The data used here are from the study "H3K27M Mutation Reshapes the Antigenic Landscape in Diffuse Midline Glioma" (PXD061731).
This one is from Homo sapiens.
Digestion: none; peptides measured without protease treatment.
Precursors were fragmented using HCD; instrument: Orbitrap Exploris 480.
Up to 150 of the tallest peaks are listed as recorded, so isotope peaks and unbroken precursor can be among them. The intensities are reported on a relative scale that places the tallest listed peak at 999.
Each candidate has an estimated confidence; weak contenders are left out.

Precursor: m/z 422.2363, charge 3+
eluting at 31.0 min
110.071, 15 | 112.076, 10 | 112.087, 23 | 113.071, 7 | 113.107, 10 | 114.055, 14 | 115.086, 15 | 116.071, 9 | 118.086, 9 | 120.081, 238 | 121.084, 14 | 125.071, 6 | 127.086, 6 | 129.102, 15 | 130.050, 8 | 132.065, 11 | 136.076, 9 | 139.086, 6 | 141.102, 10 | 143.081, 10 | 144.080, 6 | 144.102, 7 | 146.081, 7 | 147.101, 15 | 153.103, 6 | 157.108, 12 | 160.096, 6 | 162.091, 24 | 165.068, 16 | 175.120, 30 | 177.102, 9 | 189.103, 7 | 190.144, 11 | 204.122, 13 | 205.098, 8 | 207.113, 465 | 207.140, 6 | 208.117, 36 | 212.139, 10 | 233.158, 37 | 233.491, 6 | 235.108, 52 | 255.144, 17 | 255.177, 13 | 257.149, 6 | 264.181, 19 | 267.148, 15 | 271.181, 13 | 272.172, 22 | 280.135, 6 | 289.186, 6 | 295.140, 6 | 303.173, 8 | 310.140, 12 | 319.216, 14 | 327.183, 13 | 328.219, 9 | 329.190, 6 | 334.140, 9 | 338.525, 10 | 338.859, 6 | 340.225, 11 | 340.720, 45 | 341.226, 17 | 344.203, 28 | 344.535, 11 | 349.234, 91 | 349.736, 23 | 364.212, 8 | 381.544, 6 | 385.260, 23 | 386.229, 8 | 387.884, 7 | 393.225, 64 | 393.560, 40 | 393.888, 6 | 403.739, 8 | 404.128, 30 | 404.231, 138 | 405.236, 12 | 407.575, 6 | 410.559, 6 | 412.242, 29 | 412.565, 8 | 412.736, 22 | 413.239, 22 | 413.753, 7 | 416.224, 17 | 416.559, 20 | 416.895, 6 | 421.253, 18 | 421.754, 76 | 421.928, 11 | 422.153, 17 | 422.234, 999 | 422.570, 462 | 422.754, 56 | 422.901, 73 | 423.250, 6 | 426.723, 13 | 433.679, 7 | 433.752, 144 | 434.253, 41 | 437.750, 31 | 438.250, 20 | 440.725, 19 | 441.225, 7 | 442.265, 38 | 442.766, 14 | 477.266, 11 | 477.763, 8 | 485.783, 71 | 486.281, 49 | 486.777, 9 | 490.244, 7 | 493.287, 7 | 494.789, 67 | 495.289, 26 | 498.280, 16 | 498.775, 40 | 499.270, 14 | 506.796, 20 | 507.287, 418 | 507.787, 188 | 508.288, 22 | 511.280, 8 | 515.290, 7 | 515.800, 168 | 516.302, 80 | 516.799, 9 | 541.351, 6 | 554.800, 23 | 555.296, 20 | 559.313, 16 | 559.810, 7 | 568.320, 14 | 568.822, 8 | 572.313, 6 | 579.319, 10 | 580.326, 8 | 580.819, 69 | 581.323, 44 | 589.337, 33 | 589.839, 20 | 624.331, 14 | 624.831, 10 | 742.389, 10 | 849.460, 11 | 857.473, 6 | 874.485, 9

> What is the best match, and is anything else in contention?
SFFGERRIPR 99%

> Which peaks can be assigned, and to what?
112.09 imm(R-NH3); 120.08 imm(F); 121.08 imm(F) isotope; 157.11 y1-H2O; 175.12 y1; 177.10 int FG-CO; 205.10 int FG; 207.11 a2; 208.12 a2 isotope; 235.11 b2; 255.14 y2-NH3; 271.18 y4 2+; 272.17 y2; 334.14 int FGE; 340.72 y5-NH3 2+; 344.20 y8 3+; 344.54 y8 3+ isotope; 349.23 y5 2+; 349.74 y5 2+ isotope; 385.26 y3; 393.23 y9 3+; 393.56 y9 3+ isotope; 413.75 y6 2+; 416.56 precursor-NH3 3+; 416.90 precursor-NH3 3+ isotope; 422.23 precursor 3+; 422.57 precursor 3+ isotope; 422.90 precursor 3+ 2nd isotope; 433.75 y7-NH3 2+; 434.25 y7-NH3 2+ isotope; 440.73 b7 2+; 441.23 b7 2+ isotope; 442.27 y7 2+; 442.77 y7 2+ isotope; 490.24 int FGER; 506.80 y8-H2O 2+; 507.29 y8-NH3 2+; 507.79 y8-NH3 2+ isotope; 508.29 y8-NH3 2+ 2nd isotope; 515.80 y8 2+; 516.30 y8 2+ isotope; 516.80 y8 2+ 2nd isotope; 541.35 y4; 580.82 y9-NH3 2+; 581.32 y9-NH3 2+ isotope; 589.34 y9 2+; 589.84 y9 2+ isotope